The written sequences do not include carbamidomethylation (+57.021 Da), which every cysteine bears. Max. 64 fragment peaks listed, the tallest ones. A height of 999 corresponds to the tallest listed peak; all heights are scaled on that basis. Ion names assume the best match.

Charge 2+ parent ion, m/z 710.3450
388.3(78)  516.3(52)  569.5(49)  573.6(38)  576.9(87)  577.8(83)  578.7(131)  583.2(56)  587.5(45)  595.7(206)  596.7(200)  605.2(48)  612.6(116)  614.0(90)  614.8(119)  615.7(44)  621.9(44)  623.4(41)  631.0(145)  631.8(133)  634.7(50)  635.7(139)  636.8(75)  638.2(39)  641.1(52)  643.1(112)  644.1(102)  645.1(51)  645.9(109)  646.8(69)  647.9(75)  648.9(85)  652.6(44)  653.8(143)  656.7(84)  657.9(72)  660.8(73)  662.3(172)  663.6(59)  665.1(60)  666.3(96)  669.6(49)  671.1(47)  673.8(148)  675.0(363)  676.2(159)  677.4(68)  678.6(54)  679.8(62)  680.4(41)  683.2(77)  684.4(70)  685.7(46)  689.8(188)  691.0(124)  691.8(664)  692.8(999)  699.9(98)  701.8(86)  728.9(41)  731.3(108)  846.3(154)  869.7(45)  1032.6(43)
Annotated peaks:
- 388.3: y3
- 516.3: y4
- 671.1: b6-H2O
- 675.0: y11(2+)
- 731.3: y6
- 846.3: y7
Best hit: ASNDWDSQQLKK
ID confidence: 0.99
Lower-ranked matches: n/a
Modifications: none
Formula: C60H94N18O22
Theoretical neutral mass: 1418.6790 Da
Precursor error: -2.5 ppm
Intensity explained: 11%
Bond coverage: 5 of 11
Neutral mass: 1418.675 Da

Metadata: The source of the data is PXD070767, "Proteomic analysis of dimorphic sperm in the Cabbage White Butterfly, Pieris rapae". The origin of the sample is Pieris rapae rapae. Sperm from ejaculatory duct separated by panning in PBS with protease inhibitor, pelleted; tryptic peptides on 50 cm PepMap C18, 240 min gradient, Orbitrap Fusion Lumos DDA positive mode, CID MS2; label-free quantification in Proteome Discoverer 2.4. The sample: health: wild-caught adult male. Proteins were subjected to digestion with trypsin. MS/MS on Orbitrap Fusion Lumos, fragmentation by CID. Fragment m/z values are accurate only to about 0.5.